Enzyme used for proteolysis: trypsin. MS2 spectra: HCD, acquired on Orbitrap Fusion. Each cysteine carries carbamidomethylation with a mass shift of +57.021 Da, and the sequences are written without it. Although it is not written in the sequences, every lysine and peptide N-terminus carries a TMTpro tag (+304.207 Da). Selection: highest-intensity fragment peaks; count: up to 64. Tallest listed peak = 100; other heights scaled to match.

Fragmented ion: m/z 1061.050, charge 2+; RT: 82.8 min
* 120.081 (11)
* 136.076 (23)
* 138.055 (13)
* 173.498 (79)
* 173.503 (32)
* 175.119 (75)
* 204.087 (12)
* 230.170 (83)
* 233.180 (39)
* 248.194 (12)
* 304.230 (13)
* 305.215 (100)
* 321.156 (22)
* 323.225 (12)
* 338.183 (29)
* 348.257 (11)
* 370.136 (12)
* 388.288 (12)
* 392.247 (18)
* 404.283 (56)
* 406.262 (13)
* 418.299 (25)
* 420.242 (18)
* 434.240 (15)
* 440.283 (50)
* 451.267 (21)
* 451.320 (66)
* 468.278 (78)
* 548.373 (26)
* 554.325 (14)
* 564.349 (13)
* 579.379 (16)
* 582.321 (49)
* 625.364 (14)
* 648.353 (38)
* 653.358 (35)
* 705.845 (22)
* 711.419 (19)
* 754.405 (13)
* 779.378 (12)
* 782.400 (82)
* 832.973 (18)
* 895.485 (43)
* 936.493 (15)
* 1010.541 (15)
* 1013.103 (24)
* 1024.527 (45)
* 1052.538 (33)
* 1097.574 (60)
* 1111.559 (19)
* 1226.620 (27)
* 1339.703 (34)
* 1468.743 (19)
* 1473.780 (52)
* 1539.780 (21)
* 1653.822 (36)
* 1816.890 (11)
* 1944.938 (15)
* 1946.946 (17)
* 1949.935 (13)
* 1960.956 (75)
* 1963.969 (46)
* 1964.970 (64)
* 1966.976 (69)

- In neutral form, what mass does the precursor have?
  From (m/z − 1.00728) × 2 we get 2120.085 Da.

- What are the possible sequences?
  * YNAELESGNQFLLYR (confidence 0.99)

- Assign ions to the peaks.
  immonium F 120.08
immonium Y 136.08
y1 175.12
tag ion 305.22
y2-NH3 321.16
y2 338.18
y3-NH3 434.24
a1 440.28
y3 451.27
b1 468.28
a2 554.33
y4 564.35
b2 582.32
a3 625.36
b3 653.36
y5 711.42
a4 754.41
b4 782.40
b5 895.49
y7-NH3 936.49
y8 1010.54
b6 1024.53
prec-NH3²⁺ 1052.54
y9 1097.57
b7 1111.56
y10 1226.62
y11 1339.70
y12 1468.74
y13 1539.78
y14 1653.82

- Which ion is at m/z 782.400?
  That peak, m/z 782.400, is b4: the first 4 residues (YNAE), charge 1+.